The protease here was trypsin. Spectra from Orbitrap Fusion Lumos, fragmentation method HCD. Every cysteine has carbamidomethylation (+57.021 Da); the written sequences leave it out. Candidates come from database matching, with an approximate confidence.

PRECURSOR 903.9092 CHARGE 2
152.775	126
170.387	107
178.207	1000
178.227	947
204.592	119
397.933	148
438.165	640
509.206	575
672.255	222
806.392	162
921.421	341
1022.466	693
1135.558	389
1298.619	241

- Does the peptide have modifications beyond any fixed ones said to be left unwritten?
  Yes, it carries cyclisation to pyroglutamate on the N-terminus and a diglycine remnant of ubiquitin on K12.

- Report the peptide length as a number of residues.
  Residue count: 13.

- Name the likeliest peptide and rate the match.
  (-17.03)-QYYAYLTDTQCK(+114.04)R [firm, 99%]

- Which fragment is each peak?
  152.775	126 n/a
170.387	107 n/a
178.207	1000 n/a
178.227	947 n/a
204.592	119 n/a
397.933	148 n/a
438.165	640 b3+
509.206	575 b4+
672.255	222 b5+
806.392	162 y5+
921.421	341 y6+
1022.466	693 y7+
1135.558	389 y8+
1298.619	241 y9+